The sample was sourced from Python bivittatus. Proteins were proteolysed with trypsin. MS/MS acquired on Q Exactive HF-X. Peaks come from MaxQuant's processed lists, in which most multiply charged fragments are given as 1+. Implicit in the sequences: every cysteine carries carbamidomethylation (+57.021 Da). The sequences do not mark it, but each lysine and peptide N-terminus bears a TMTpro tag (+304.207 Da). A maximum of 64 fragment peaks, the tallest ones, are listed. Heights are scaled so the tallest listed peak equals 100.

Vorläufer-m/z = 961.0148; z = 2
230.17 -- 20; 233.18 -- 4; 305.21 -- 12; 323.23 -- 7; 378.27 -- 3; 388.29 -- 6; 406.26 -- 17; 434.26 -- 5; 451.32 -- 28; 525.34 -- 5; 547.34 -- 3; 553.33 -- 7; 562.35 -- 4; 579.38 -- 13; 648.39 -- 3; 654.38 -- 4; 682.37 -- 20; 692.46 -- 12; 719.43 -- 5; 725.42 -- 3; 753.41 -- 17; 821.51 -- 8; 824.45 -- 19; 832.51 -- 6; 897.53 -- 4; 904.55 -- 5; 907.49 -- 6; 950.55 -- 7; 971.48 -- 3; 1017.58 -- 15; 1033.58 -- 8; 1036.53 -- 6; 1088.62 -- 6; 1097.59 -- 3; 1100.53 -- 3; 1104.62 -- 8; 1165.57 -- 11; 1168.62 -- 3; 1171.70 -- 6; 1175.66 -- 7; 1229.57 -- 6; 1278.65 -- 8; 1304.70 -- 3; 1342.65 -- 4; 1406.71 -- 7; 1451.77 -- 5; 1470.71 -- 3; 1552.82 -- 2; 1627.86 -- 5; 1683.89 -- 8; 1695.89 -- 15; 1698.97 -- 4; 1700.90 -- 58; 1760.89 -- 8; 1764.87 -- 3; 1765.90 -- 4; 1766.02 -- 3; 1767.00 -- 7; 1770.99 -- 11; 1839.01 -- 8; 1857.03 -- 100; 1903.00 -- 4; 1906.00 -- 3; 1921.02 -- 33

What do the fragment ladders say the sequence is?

The precursor sits at m/z 961.0148 with charge 2+, so the neutral mass is 1920.015 Da.

y ladder (C-terminus first), start = water + proton (19.018):
y1 451.32: +432.30 = K(+304.21)
y2 579.38: +128.06 = Q
y3 692.46: +113.08 = L/I
y4 821.51: +129.05 = E
y5 950.55: +129.04 = E
y6 1097.59: +147.04 = M(+15.99)
y7 1168.62: +71.03 = A
Remaining mass between the last y ion and MH+: 752.40 = unidentified residues

With a proton (1.007) as the starting point, the b ladder from the N-terminus reads:
b1 406.26: +405.25 = T with the terminal +304.21
b2 553.33: +147.07 = F
b3 682.37: +129.04 = E
b4 753.41: +71.04 = A
b5 824.45: +71.04 = A
b6 971.48: +147.03 = M(+15.99)
b7 1100.53: +129.05 = E
b8 1229.57: +129.04 = E
b9 1342.65: +113.08 = L/I
b10 1470.71: +128.06 = Q
End of the b ladder to MH+ - H2O: 432.30 = K(+304.21)

Record: peptide TFEAAM[Oxidation]EELQK, matched; mass 1920.016 Da, calculated. The masses do not tell L from I, so that choice is not read from the ladders.

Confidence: 0.99
Annotated peaks:
cleaved tag	305.21
a1	378.27
b1	406.26
y1	451.32
a2	525.34
b2	553.33
y2-NH3	562.35
y2	579.38
a3	654.38
b3	682.37
y3	692.46
a4	725.42
b4	753.41
y4	821.51
b5	824.45
b6-CH4SO	907.49
y5	950.55
b6	971.48
y6-CH4SO	1033.58
b7-CH4SO	1036.53
y6	1097.59
b7	1100.53
y7-CH4SO	1104.62
b8-CH4SO	1165.57
y7	1168.62
y8-CH4SO	1175.66
b8	1229.57
b9-CH4SO	1278.65
y9-CH4SO	1304.70
b9	1342.65
b10-CH4SO	1406.71
y10-CH4SO	1451.77
b10	1470.71
precursor	1921.02